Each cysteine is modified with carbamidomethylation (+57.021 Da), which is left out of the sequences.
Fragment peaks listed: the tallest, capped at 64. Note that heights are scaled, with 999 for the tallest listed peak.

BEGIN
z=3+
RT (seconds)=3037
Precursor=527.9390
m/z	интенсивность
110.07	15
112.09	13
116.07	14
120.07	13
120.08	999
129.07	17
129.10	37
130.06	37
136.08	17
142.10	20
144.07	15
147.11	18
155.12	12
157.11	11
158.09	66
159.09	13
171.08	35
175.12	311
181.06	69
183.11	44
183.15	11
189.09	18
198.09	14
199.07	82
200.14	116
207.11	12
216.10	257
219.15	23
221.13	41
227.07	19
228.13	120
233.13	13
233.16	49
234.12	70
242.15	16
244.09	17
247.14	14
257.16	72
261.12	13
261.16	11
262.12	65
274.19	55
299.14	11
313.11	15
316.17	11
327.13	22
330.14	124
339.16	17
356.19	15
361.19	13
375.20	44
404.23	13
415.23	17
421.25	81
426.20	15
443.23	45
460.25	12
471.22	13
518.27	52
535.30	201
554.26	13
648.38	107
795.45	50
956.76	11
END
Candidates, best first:
1. SQNLQDTFLNFVR (99%)
Modified residues: none; Formula: C70H108N20O22; Mass error: +0.3 ppm; Explained intensity: 84%; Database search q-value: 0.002
What each peak is: 112.09 immonium R-NH3, 120.08 immonium F, 157.11 y1-H2O, 158.09 y1-NH3, 175.12 y1, 198.09 b2-H2O, 199.07 b2-NH3, 200.14 NL-CO internal, 216.10 b2, 219.15 FV-CO internal, 228.13 NL internal, 233.16 FL-CO internal, 234.12 NF-CO internal, 242.15 LQ internal, 244.09 QD internal, 247.14 FV internal, 257.16 y2-NH3, 261.16 FL internal, 262.12 NF internal, 274.19 y2, 313.11 b3-NH3, 330.14 b3, 356.19 QNL internal, 361.19 NFV internal, 375.20 FLN internal, 404.23 y3-NH3, 415.23 a4, 421.25 y3, 426.20 b4-NH3, 443.23 b4, 471.22 NLQD internal, 518.27 y4-NH3, 535.30 y4, 554.26 b5-NH3, 648.38 y5, 795.45 y6

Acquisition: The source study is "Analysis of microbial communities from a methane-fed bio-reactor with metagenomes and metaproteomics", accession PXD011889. Sample conditions: organism: bioreactor microbial community (Methylocystis, Pseudoxanthomonas, Meiothermus); treatment: methane with selenate as electron acceptor. The proteins underwent trypsin digestion. Mass spectrometer: Q Exactive Plus. Fragmentation method: HCD.